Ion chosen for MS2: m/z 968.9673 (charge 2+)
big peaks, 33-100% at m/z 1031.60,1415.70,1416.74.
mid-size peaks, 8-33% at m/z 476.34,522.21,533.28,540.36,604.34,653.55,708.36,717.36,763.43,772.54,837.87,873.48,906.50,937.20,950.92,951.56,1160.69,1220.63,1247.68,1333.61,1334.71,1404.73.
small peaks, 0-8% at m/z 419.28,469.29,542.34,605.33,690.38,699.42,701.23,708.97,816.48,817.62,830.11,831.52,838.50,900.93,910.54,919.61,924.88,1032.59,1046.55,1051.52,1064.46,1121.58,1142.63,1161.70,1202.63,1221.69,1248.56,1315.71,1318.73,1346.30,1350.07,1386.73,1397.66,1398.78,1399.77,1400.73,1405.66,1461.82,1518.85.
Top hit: VYMQPASEGTGVIAGGPM[Oxidation]R (confidence 0.99)
Elemental formula: C82H133N23O27S2
Monoisotopic mass: 1935.9183 Da
Cleavages seen: 15 of 18
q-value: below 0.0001
Neutral mass: 1935.920 Da
Order taken from the database: G9-T10, P17-R19
Peak annotations:
| m/z | ion |
|---|---|
| 419.28 | y3 |
| 476.34 | y4 |
| 522.21 | b4 |
| 533.28 | y5 |
| 604.34 | y6 |
| 605.33 | y6 isotope |
| 690.38 | b6 |
| 708.36 | y15++ |
| 717.36 | y7 |
| 763.43 | y16-H2O++ |
| 772.54 | y16++ |
| 816.48 | y8 |
| 837.87 | y17++ |
| 873.48 | y9 |
| 906.50 | b8 |
| 919.61 | y18++ |
| 1031.60 | y11 |
| 1032.59 | y11 isotope |
| 1046.55 | b10-H2O |
| 1064.46 | b10 |
| 1121.58 | b11 |
| 1142.63 | y12-H2O |
| 1160.69 | y12 |
| 1161.70 | y12 isotope |
| 1202.63 | b12-H2O |
| 1220.63 | b12 |
| 1221.69 | b12 isotope |
| 1247.68 | y13 |
| 1248.56 | y13 isotope |
| 1315.71 | b13-H2O |
| 1318.73 | y14 |
| 1333.61 | b13 |
| 1334.71 | b13 isotope |
| 1386.73 | b14-H2O |
| 1397.66 | y15-H2O |
| 1404.73 | b14 |
| 1405.66 | b14 isotope |
| 1415.70 | y15 |
| 1416.74 | y15 isotope |
| 1461.82 | b15 |
| 1518.85 | b16 |

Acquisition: Proteolysis: trypsin. Expect fragment mass errors of up to 0.5 m/z.